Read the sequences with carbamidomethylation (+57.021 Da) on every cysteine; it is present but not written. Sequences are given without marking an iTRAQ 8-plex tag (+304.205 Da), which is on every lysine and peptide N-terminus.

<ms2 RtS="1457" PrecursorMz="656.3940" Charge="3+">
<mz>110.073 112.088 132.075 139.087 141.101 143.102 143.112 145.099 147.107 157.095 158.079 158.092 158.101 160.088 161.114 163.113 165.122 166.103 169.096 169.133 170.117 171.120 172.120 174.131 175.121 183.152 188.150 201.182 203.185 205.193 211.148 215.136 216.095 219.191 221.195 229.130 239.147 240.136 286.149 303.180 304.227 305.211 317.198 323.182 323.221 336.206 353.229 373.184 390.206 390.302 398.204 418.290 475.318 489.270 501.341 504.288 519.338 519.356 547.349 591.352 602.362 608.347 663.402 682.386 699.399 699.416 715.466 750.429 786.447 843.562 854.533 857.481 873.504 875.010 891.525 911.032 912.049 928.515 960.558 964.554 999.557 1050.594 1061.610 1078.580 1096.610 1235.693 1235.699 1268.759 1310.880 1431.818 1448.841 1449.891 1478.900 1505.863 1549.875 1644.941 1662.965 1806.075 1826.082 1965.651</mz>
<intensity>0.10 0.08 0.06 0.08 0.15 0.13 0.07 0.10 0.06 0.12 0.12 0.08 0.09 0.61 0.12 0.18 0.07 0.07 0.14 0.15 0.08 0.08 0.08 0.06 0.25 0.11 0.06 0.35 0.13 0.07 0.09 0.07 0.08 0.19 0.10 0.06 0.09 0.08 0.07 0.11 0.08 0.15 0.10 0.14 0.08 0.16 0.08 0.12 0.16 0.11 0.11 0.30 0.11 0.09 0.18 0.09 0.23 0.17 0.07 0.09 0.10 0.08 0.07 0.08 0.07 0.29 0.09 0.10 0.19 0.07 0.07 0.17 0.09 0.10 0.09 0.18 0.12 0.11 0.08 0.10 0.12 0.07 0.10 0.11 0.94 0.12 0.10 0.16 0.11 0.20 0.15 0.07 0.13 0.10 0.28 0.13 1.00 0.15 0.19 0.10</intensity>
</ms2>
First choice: LTPVRPAAASPIVSGAR - secure
Elemental formula: C80[13C]7H151N26[15N]O24
Backbone bonds with an ion: 14 of 16
Taxon: Mus musculus
Order not fixed by the main ion series: P3-V4, G15-A16
Fragment assignments:
112.088  R-NH3 immonium
158.092  y1-NH3
175.121  y1
229.130  y2-NH3
240.136  internal-PAA
286.149  y3-NH3
303.180  y3
305.211  whole tag
353.229  internal-PVR
373.184  y4-NH3
390.206  y4
390.302  a1
398.204  internal-PAAAS
418.290  b1
489.270  y5
501.341  b2-H2O
519.338  b2
602.362  y6
682.386  y7-NH3
699.416  y7
715.466  b4
786.447  y8
854.533  b5-NH3
857.481  y9
928.515  y10
999.557  y11
1078.580  y12-H2O
1096.610  y12
1235.693  y13-NH3
1268.759  b10
1431.818  y15-NH3
1448.841  y15
1478.900  b12
1549.875  y16

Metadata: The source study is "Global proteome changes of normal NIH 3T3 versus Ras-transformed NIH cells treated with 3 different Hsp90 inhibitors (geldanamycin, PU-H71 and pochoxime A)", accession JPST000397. The sample material stems from Mus musculus. Sample conditions: material: cultured fibroblast cells; time: 24 h treatment; medium: DMEM with 10% fetal bovine serum; mixed in run: normal NIH-3T3 and Ras-transformed NIH-3T3 cells treated with vehicle (DMSO), geldanamycin, PU-H71 or pochoxime A. The peptides result from digestion with trypsin. MS used: TripleTOF 5600.